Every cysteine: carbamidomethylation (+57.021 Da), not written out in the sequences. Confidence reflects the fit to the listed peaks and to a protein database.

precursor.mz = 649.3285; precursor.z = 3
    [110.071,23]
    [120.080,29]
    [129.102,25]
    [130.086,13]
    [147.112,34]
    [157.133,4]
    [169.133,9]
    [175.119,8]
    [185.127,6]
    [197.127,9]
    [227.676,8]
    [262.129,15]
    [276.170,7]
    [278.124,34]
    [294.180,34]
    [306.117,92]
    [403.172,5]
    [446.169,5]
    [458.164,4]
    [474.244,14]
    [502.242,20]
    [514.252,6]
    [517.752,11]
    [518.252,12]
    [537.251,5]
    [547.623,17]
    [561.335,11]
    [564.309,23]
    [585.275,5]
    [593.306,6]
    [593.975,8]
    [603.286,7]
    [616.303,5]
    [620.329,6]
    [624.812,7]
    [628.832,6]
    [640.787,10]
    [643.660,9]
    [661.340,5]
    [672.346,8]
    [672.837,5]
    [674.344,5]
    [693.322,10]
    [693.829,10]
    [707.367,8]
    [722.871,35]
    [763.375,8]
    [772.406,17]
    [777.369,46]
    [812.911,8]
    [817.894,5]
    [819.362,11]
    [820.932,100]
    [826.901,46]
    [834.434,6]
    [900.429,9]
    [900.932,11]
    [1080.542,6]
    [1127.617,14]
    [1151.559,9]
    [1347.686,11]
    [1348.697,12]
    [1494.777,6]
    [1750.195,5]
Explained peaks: {"147.112": "y1 +K", "294.180": "y2 +F", "197.127": "y3 2+ +V", "561.335": "y5 +PA", "1127.617": "y10", "564.309": "y10 2+", "628.832": "y11 2+ +E", "672.346": "y12 2+ +S", "722.871": "y13 2+ +T", "772.406": "y14 2+ +V", "820.932": "y15 2+ +P", "547.623": "y15 3+", "593.306": "y16 3+ +H", "306.117": "b3 +(-18.01)-EGH", "403.172": "b4 +P", "502.242": "b5 +V", "603.286": "b6 +T", "819.362": "b8 +SE", "693.322": "b13 2+", "777.369": "b15 2+ +PA", "826.901": "b16 2+ +V", "900.429": "b17 2+ +F", "129.102": "y1-H2O", "130.086": "y1-NH3", "276.170": "y2-H2O", "585.275": "b6-H2O", "817.894": "b16-H2O 2+", "278.124": "a3", "474.244": "a5", "110.071": "immonium H", "120.080": "immonium F", "693.829": "b13 2+ isotope", "900.932": "b17 2+ isotope"}
Candidates, best first:
1. (-18.01)-EGHPVTSEPSRPEPAVFK - 0.70
Observed mass: 1944.964 Da

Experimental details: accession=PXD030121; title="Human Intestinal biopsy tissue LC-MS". Sample origin: Homo sapiens. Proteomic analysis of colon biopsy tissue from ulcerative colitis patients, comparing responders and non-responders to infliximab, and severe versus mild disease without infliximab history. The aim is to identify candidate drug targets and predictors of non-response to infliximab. The protein sample was treated with trypsin for digestion. Precursors were fragmented using HCD; instrument: Orbitrap Exploris 480.